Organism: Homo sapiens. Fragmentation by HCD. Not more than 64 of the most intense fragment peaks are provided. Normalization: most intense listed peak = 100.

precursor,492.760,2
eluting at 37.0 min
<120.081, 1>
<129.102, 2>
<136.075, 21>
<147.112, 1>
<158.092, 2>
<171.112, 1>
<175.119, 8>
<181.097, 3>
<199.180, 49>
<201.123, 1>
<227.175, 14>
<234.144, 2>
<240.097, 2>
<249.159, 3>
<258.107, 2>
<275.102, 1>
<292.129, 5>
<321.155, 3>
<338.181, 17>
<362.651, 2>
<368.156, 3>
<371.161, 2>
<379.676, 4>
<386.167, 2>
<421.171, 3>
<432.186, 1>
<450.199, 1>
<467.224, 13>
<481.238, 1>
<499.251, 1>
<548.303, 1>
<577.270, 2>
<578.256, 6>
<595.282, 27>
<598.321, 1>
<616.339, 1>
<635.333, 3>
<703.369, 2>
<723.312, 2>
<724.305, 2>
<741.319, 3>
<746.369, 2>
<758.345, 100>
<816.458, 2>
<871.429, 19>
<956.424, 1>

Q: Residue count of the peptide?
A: A total of 7 residues.

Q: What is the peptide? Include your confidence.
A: LLYQEYR
Assignment confidence: 99%
Other candidates: n/a

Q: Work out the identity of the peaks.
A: immonium Y (136.075) | y1-NH3 (158.092) | y1 (175.119) | a2 (199.180) | b2 (227.175) | int QE-H2O (240.097) | int QE (258.107) | int YQ (292.129) | y2-NH3 (321.155) | y2 (338.181) | y5-NH3^2 (371.161) | y5^2 (379.676) | int YQE (421.171) | y3-NH3 (450.199) | y3 (467.224) | y4-H2O (577.270) | y4-NH3 (578.256) | y4 (595.282) | y5-NH3 (741.319) | y5 (758.345) | y6 (871.429)

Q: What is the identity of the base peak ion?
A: m/z 758.345 is assigned as y5, that is, the last 5 residues (YQEYR), charge 1+.